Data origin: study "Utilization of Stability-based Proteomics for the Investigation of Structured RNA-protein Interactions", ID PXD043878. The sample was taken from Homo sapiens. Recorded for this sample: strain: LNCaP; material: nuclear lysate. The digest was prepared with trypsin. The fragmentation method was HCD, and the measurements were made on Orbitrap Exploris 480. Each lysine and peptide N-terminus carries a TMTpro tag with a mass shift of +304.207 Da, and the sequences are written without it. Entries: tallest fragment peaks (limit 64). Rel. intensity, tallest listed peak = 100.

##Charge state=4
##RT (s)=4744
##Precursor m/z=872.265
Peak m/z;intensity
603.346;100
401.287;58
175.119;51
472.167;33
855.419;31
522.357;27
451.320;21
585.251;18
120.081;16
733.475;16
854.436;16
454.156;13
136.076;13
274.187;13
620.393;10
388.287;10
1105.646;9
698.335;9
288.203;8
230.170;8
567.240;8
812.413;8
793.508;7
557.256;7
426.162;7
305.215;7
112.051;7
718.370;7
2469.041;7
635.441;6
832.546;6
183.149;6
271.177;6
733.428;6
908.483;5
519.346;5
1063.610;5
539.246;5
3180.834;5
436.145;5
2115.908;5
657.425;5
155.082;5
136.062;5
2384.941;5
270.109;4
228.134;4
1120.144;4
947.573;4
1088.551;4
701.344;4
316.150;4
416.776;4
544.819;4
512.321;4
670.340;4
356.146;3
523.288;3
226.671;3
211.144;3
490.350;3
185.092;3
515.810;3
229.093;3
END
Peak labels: y1+ = 451.320 | y2+ = 522.357 | y3+ = 635.441 | y5+ = 793.508 | b2+ = 519.346 | b3+ = 620.393 | b4+ = 733.475 | b5+ = 832.546 | b6+ = 947.573 | b8+ = 1105.646 | b15++ = 1063.610 | b16++ = 1120.144 | tag ion = 305.215
Top candidate: TLTIVDTGIGMTKADLINNLGTIAK [weak, 50%] / TLTLVDTGIGMTKADLINNLGTIAK [weak, 50%]
Observed mass: 3485.031 Da